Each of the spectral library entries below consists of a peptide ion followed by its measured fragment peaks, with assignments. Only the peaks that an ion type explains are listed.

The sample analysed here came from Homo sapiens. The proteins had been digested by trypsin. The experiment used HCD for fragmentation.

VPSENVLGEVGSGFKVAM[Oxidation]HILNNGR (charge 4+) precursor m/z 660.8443
110.072	76	Imm-H
120.081	85	Imm-F
169.134	151	a2
185.165	224	internal VL-CO
187.072	84	internal GE
197.129	169	b2
213.160	96	internal VL
430.194	76	internal SENV
460.227	170	y4
527.246	160	b5
572.637	73	y16^3
572.974	88	y16^3 13C
573.311	999	y5
626.315	194	b6
636.079	353	y24^4
636.330	443	y24^4 13C
640.332	77	internal PSENVL
644.846	134	precursor-CH4SO^4
645.098	142	precursor-CH4SO^4 13C
652.329	129	b19^3
656.346	79	precursor-H2O^4
656.594	92	precursor-NH3^4
672.356	142	y19^3
686.397	195	y6
690.024	82	b20^3
736.892	106	y13^2
739.401	119	b7
776.924	90	y15-CH4SO^2
780.406	120	y14^2
808.921	398	y15^2
815.417	112	y23^3
823.456	82	y7
847.768	79	y24^3
925.463	295	b9
951.487	200	y18^2
1008.028	80	y19^2
P(correct): 99%

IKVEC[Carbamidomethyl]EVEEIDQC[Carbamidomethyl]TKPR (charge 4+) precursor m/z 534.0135
133.043	181	Imm-C(cam)
175.119	157	y1
201.123	227	internal VE-CO
229.118	326	internal VE
231.097	227	internal EE-CO
241.082	176	internal EE-H2O
242.186	132	b2
244.093	130	internal DQ
259.092	393	internal EE
272.171	999	y2
290.080	264	internal EC[Carbamidomethyl]
386.198	153	y6-H2O^2
386.692	281	y6-NH3^2
389.149	171	internal VEC[Carbamidomethyl]
395.205	219	y6^2
400.266	235	y3
452.718	659	y7^2
501.314	387	y4
509.260	336	y8^2
518.191	208	internal VEC[Carbamidomethyl]E
564.776	134	y9-H2O^2
573.780	179	y9^2
629.299	300	y10-H2O^2
630.332	130	b5
638.303	287	y10^2
661.344	601	y5
759.370	561	b6
772.376	188	y6-NH3
789.403	388	y6
858.437	125	b7
904.429	744	y7
1017.515	190	y8
P(correct): 98%